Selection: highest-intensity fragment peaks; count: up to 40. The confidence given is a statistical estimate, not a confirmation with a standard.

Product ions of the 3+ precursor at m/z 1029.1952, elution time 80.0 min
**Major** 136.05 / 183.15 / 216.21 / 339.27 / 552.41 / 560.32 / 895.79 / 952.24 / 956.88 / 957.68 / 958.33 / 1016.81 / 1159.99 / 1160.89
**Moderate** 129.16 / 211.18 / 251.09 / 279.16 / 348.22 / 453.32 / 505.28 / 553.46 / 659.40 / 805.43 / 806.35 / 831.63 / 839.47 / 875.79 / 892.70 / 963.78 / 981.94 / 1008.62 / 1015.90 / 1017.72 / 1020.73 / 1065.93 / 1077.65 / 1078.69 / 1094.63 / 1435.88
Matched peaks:
505.28  y4+
895.79  y15++
1016.81  y17++ +LQ
1065.93  y18++ +V
1159.99  y20++ +ST
1435.88  y25++
957.68  y25+++
216.21  b2+ +SQ
129.16  y1-H2O+
136.05  Imm-Y
Shortlist:
1. SQPLQNVSTVLQKPNPLYN[+0.9840]QNTDMVQK (confidence 30%)
2. SQPLQNVSTVLQKPN[+0.9840]PLYNQNTDMVQK (confidence 20%)
3. SQPLQNVSTVLQKPNPLYNQNTDMVQK picked at isotope +1 (confidence 10%)
4. SQPLQNVSTVLQ[+0.9840]KPNPLYNQNTDMVQK (confidence 10%)

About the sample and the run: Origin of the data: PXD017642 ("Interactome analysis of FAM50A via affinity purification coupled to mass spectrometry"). The biological source of the sample is Homo sapiens. The sample: strain: HEK-293T/17; material: cells, whole-cell extract; extract: streptavidin affinity purification, on-bead tryptic digest. Protease for the digest: trypsin. Mass spectrometer Orbitrap Fusion, fragmentation HCD. Fragment tolerance: 0.5 m/z.